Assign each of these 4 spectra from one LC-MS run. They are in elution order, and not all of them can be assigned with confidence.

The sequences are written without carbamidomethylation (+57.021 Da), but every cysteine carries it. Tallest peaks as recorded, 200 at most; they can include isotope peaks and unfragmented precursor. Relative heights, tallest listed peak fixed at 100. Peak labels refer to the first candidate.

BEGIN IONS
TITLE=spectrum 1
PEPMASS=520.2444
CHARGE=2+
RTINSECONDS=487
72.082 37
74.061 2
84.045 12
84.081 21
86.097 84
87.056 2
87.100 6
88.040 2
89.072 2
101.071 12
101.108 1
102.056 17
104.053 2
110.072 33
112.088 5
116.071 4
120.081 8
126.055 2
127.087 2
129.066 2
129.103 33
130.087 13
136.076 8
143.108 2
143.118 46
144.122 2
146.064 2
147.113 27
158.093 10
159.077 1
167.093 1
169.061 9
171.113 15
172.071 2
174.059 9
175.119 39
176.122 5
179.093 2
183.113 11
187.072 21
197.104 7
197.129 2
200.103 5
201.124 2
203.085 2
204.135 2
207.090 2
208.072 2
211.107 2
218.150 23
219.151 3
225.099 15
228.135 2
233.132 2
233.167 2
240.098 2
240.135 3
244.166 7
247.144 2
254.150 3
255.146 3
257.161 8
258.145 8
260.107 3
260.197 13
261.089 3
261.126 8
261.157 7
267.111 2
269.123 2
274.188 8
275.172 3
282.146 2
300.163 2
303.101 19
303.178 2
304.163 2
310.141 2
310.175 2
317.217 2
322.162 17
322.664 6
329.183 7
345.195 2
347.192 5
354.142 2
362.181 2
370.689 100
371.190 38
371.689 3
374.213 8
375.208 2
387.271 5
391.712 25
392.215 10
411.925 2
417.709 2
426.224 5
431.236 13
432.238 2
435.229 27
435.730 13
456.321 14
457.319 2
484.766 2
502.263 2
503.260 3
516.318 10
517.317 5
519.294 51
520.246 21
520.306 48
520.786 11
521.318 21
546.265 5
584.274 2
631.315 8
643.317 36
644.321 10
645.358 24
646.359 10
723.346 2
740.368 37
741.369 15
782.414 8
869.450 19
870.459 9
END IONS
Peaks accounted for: no ion series assigned
Best hit: no reliable match

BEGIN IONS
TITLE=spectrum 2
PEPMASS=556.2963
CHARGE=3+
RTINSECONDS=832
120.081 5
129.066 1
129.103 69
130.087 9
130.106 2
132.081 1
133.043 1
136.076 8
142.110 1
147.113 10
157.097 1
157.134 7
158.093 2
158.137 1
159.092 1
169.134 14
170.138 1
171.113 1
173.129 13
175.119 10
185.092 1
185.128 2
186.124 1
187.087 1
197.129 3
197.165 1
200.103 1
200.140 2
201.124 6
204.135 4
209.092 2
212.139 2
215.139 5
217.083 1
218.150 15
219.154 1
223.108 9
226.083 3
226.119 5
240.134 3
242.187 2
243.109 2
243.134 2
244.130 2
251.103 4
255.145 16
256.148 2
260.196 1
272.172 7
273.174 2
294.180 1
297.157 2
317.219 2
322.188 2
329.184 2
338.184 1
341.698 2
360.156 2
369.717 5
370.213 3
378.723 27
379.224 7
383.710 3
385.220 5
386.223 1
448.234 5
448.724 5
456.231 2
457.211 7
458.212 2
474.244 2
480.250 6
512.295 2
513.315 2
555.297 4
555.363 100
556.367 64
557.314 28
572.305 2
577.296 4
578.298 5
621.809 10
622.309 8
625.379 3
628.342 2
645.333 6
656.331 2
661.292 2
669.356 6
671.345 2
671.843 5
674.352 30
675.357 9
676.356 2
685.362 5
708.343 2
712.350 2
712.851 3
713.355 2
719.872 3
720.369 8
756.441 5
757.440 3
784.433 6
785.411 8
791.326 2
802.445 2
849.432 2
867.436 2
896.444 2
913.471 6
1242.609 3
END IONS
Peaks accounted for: no ion series assigned
Best hit: no peptide assigned

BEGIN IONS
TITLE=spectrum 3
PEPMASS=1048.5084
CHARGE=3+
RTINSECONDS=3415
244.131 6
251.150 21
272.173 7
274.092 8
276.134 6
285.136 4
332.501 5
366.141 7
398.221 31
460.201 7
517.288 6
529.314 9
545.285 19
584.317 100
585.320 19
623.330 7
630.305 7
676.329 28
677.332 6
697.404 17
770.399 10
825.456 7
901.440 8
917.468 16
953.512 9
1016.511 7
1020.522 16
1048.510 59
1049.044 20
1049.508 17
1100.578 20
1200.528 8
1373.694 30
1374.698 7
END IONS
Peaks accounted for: no ion series assigned
Best hit: no peptide assigned

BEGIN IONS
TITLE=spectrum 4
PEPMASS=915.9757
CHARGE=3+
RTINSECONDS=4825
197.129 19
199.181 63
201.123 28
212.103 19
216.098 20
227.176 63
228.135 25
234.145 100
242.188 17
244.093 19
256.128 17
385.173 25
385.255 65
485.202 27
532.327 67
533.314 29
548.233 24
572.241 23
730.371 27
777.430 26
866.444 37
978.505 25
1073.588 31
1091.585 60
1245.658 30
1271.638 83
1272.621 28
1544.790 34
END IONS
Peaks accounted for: no ion series assigned
Best hit: none found

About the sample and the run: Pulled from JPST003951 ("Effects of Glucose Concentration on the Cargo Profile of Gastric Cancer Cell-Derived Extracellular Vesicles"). Sample: Mus musculus. Recorded for this sample: strain: GAN-KP gastric cancer cells; material: extracellular vesicles from conditioned medium. Protease for the digest: trypsin. Mass spectrometer: Q Exactive.